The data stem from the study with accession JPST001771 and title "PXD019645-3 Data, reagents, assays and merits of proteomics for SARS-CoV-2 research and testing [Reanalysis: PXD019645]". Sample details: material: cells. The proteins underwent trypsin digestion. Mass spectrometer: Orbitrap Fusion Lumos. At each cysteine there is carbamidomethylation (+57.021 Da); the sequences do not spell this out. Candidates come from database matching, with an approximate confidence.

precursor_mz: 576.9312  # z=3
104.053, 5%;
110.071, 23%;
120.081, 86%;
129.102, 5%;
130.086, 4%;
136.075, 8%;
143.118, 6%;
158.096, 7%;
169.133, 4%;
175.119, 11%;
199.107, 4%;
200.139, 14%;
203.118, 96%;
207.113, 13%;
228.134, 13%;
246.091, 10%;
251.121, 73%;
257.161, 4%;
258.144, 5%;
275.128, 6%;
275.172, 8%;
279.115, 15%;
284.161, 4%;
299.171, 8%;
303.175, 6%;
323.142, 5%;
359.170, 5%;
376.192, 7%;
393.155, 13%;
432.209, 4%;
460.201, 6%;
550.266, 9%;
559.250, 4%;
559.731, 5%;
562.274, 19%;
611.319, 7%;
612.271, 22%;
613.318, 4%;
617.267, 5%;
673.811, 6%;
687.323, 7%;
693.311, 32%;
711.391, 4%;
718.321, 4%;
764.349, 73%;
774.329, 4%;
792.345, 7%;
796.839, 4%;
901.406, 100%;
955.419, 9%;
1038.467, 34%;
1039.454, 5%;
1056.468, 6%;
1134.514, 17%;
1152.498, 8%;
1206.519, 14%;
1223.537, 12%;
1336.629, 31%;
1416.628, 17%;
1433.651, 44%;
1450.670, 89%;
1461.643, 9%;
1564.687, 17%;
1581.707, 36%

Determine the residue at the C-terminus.
Arginine, written R.

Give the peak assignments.
104.053 -> imm(M); 110.071 -> imm(H); 120.081 -> imm(F); 175.119 -> y1+; 200.139 -> internal NL-CO; 228.134 -> internal NL; 246.091 -> internal MN; 251.121 -> a2+; 279.115 -> b2+; 299.171 -> internal NLA; 323.142 -> internal ANH; 359.170 -> y3-NH3+; 376.192 -> y3+; 393.155 -> b3+; 460.201 -> internal ANHH; 562.274 -> y4+; 612.271 -> y10++; 693.311 -> y5+; 764.349 -> y6+; 901.406 -> y7+; 1038.467 -> y8+; 1152.498 -> y9+; 1206.519 -> y10-NH3+; 1223.537 -> y10+; 1336.629 -> y11+; 1433.651 -> y12-NH3+; 1450.670 -> y12+; 1564.687 -> y13-NH3+; 1581.707 -> y13+

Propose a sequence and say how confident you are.
FMNLANHHAMWNSR [almost certain, 99%]

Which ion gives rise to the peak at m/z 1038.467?
At m/z 1038.467: y8+, corresponding to the last 8 residues (HHAMWNSR), charge 1+.